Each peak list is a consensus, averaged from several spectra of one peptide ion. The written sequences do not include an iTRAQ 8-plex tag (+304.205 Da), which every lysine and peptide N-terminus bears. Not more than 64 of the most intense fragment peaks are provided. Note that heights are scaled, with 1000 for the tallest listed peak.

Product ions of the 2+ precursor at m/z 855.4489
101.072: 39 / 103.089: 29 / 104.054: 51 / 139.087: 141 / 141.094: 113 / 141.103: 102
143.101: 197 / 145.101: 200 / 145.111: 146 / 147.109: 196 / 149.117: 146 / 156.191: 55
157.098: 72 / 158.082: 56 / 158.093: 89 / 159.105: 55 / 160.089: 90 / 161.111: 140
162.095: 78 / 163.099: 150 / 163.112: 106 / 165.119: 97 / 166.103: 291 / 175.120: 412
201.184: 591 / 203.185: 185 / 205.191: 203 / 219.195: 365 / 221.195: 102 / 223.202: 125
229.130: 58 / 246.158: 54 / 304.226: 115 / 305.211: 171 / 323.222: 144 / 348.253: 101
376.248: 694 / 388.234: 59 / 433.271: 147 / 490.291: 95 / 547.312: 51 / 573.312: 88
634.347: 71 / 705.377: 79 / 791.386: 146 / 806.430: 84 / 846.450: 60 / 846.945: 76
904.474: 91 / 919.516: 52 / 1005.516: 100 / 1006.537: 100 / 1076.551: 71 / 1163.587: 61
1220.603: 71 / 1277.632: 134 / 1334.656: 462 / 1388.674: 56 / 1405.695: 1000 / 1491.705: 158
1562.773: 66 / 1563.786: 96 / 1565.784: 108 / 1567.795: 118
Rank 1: AGGGSATLSMGQAAAR
Confidence: 99%
PTMs: only the fixed ones
Molecular formula: C62[13C]7H120N23[15N]O24S
Theoretical neutral mass: 1708.8833 Da
Share of listed intensity explained: 39%
Protein: Malate dehydrogenase (mdh, P61889)
Stretches of unproven order: G11-Q12
Peak labels: 101.072: Q immonium; 104.054: M immonium; 158.093: y1-NH3; 175.120: y1; 229.130: y2-NH3; 246.158: y2; 305.211: whole tag; 348.253: a1; 376.248: b1; 388.234: y4; 433.271: b2; 490.291: b3; 547.312: b4; 573.312: y6; 634.347: b5; 705.377: b6; 791.386: y8; 806.430: b7; 846.450: precursor-H2O 2+; 846.945: precursor-NH3 2+; 904.474: y9; 919.516: b8; 1005.516: y10; 1006.537: b9; 1076.551: y11; 1163.587: y12; 1220.603: y13; 1277.632: y14; 1334.656: y15

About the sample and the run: Derived from Escherichia coli. Ion dissociation was performed by HCD.